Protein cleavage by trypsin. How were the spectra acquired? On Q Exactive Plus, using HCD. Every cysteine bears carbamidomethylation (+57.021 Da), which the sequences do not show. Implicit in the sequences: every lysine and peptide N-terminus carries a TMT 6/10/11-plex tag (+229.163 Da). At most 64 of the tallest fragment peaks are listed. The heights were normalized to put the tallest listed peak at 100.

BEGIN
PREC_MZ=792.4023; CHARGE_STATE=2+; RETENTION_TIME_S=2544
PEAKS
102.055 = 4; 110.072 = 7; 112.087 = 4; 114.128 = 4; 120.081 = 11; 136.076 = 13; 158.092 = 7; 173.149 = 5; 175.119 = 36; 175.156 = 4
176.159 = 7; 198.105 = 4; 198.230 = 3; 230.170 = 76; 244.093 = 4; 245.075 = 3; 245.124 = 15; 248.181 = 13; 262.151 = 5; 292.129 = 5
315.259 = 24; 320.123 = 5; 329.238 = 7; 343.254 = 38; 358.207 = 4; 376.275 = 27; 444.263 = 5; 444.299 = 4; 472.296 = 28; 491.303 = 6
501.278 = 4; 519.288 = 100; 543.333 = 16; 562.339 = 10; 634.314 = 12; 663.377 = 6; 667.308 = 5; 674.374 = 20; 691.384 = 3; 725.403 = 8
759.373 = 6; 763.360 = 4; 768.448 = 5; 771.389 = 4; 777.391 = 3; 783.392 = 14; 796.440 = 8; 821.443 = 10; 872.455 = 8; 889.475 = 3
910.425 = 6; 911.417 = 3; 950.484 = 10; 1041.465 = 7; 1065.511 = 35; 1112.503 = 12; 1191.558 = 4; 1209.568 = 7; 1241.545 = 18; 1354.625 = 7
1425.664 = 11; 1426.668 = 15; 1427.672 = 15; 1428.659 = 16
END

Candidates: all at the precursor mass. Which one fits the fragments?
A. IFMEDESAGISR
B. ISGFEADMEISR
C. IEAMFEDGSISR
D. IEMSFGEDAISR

C.

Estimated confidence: 0.99
Matched peaks:
102.055  immonium E
112.087  immonium R-NH3
120.081  immonium F
158.092  y1-NH3
175.119  y1
230.170  tag ion
245.075  internal ED
245.124  y2-NH3
262.151  y2
315.259  a1
343.254  b1
358.207  y3-NH3
444.299  a2
472.296  b2
501.278  y5-H2O
519.288  y5
543.333  b3
634.314  y6
674.374  b4
763.360  y7
783.392  prec-H2O++
821.443  b5
910.425  y8
950.484  b6
1041.465  y9
1065.511  b7
1112.503  y10
1191.558  b9-H2O
1209.568  b9
1241.545  y11